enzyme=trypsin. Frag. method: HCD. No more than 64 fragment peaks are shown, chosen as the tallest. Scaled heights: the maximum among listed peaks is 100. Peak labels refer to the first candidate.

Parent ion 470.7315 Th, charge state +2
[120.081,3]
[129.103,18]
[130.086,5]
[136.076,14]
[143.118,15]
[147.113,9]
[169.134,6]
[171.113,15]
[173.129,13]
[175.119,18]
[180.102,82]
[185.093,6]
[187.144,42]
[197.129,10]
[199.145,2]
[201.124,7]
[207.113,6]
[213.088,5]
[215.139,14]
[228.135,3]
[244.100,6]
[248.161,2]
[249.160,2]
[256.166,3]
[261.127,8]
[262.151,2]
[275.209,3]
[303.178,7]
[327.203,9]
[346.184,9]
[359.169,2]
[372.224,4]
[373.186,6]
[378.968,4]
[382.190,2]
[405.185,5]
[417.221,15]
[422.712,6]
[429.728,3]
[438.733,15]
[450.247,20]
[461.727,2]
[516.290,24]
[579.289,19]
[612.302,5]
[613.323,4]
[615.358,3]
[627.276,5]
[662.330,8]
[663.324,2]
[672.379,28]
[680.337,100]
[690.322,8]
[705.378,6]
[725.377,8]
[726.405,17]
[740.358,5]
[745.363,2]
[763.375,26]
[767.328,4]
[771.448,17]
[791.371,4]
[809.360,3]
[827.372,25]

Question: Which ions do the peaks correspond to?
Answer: y1 = 175.119 | y2 = 303.178 | y3 = 450.247 | y4 = 579.289 | y5 = 680.337 | y6 = 827.372 | b2 = 261.127 | y5-H2O = 662.330 | y6-CH4SO = 763.375 | y6-H2O = 809.360 | y6-H2O^2 = 405.185 | b2-CH4SO = 197.129 | parent-CH4SO^2 = 438.733 | parent-H2O^2 = 461.727 | imm. F = 120.081

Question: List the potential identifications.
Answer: IM[Oxidation]TEFQR [very high]

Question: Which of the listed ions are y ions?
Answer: y1, y2, y3, y4, y5 and y6.